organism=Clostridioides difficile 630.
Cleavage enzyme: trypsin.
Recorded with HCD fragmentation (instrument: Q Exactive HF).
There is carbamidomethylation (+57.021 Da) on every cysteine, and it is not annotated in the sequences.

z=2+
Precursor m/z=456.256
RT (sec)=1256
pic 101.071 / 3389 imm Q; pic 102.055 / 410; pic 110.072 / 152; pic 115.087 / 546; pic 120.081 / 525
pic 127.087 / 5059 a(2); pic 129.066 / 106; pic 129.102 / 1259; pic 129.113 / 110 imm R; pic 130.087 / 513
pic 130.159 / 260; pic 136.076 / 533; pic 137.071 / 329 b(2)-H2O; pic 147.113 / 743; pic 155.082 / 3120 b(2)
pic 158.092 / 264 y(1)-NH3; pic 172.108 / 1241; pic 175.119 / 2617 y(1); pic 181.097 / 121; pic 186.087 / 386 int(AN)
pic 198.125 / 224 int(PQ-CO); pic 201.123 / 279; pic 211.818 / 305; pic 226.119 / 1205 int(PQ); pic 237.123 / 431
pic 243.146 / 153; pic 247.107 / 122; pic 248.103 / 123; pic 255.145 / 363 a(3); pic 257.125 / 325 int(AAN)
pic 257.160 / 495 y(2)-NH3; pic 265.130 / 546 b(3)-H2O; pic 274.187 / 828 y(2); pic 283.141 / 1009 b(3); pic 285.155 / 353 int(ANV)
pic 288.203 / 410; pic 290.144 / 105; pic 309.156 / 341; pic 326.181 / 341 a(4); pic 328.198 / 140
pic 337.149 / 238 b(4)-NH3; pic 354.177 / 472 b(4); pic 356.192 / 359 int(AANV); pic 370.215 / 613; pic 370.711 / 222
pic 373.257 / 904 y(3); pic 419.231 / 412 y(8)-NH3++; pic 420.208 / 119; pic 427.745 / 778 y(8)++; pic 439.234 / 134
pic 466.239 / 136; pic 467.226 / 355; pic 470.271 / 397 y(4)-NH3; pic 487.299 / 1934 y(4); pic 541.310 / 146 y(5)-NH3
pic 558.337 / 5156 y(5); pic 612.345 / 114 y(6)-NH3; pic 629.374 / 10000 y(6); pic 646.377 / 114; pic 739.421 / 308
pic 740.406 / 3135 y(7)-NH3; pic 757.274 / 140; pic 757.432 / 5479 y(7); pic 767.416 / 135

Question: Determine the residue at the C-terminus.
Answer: Arginine, written R.

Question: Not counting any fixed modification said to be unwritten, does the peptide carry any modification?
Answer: No reportable modification.

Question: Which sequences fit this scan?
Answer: GPQAANVVR
P(correct): 0.99

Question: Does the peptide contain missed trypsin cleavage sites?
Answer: There are none.

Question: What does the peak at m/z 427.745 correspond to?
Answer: For m/z 427.745, the assignment is y(8)++: the last 8 residues (PQAANVVR), charge 2+.